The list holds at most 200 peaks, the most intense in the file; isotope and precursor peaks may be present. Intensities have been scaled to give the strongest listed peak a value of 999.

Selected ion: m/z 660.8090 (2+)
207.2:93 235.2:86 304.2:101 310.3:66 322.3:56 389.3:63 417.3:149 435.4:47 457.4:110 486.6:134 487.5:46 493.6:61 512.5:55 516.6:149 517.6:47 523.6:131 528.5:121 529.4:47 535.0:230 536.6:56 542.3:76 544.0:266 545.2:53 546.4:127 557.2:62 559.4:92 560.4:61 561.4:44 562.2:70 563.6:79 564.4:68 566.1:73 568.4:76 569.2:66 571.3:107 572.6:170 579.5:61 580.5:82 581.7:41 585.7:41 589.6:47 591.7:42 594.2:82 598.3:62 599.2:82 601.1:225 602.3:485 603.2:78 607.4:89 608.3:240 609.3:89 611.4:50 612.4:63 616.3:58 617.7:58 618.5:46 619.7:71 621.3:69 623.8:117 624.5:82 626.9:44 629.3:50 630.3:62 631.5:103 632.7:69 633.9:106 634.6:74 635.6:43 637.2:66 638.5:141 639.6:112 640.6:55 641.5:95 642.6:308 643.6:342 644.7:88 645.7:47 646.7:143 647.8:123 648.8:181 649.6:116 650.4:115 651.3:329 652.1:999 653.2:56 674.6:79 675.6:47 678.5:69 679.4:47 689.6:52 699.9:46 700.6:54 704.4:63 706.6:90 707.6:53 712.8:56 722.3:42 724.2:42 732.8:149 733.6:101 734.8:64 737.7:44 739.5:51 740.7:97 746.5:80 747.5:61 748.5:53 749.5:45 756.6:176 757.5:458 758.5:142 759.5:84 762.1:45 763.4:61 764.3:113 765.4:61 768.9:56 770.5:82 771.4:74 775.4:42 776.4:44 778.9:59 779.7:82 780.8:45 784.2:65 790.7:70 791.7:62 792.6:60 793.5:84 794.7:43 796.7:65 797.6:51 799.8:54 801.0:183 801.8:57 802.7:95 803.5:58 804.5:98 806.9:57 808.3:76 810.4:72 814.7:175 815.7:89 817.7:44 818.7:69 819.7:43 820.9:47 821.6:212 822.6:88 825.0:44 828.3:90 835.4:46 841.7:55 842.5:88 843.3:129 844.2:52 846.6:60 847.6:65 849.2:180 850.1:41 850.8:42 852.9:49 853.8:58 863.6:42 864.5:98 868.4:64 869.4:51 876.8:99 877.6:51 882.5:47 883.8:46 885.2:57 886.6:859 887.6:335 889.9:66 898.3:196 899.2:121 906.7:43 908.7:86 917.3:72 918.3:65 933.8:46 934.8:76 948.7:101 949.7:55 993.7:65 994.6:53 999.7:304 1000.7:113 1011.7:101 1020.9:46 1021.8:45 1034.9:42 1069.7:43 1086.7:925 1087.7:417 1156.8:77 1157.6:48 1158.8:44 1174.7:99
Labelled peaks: y3 +FYK = 457.4, y4 +A = 528.5, y5 +D = 643.6, y6 +N = 757.5, y7 +E = 886.6, y8 +I = 999.7, y9 +S = 1086.7, y9^2 = 544.0, b2 +SF = 235.2, b3 +S = 322.3, b4 +I = 435.4, b6 +EN = 678.5, b7 +D = 793.5, b8 +A = 864.5, b9 +F = 1011.7, b10 +Y = 1174.7, y6-H2O = 739.5, y9-NH3 = 1069.7, b4-H2O = 417.3, b5-H2O = 546.4, b8-H2O = 846.6, b8-NH3 = 847.6, a2 = 207.2, p-H2O^2 = 652.1, y4 iso1 = 529.4, y5 iso1 = 644.7, y6 iso1 = 758.5, b7 iso1 = 794.7, y7 iso1 = 887.6, y8 iso1 = 1000.7, y9 iso1 = 1087.7
Peptide call: SFSIENDAFYK
Confidence in the match: high
Modifications: none | Error: +0.0 ppm | Backbone bonds with an ion: 9 of 10 | Observed mass: 1319.603 Da

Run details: Sampled organism(s): Selaginella moellendorffii. Proteins were subjected to digestion with trypsin. Spectra from Orbitrap Fusion Lumos. Fragment m/z values are accurate only to about 0.5.